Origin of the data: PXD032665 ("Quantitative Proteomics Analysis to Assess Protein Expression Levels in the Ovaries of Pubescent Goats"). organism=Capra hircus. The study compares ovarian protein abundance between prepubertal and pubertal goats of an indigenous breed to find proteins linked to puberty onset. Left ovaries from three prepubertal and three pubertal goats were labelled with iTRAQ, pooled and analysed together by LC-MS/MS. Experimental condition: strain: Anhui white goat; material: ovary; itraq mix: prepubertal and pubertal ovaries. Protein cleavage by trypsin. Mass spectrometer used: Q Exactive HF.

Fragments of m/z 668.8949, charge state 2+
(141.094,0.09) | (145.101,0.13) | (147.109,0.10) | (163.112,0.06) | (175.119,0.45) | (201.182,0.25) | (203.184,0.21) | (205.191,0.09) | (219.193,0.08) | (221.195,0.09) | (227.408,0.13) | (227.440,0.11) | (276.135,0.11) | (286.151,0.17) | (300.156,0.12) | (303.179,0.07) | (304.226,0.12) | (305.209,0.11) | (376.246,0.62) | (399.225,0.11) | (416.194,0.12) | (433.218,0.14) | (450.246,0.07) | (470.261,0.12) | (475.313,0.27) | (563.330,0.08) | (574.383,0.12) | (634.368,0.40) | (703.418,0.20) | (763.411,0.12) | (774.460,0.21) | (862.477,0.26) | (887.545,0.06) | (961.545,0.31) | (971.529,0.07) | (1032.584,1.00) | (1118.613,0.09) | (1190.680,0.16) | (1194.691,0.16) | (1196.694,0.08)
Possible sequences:
* (itraq8)-AVVEALFQR	confident, 99%
Mods: an iTRAQ 8-plex tag on the N-terminus
Molecular formula: C54[13C]7H101N16[15N]O16
Calculated monoisotopic mass: 1335.7817 Da
Cleavages seen: 8 of 8
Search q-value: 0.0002
Measured neutral mass: 1335.775 Da
Stretches of unproven order: none
Ion assignments: 175.119 is y1+; 303.179 is y2+; 450.246 is y3+; 563.330 is y4+; 634.368 is y5+; 763.411 is y6+; 862.477 is y7+; 961.545 is y8+; 376.246 is b1+; 475.313 is b2+; 574.383 is b3+; 703.418 is b4+; 774.460 is b5+; 887.545 is b6+; 286.151 is y2-NH3+; 433.218 is y3-NH3+; 276.135 is FQ internal; 300.156 is VEA internal; 399.225 is VVEA internal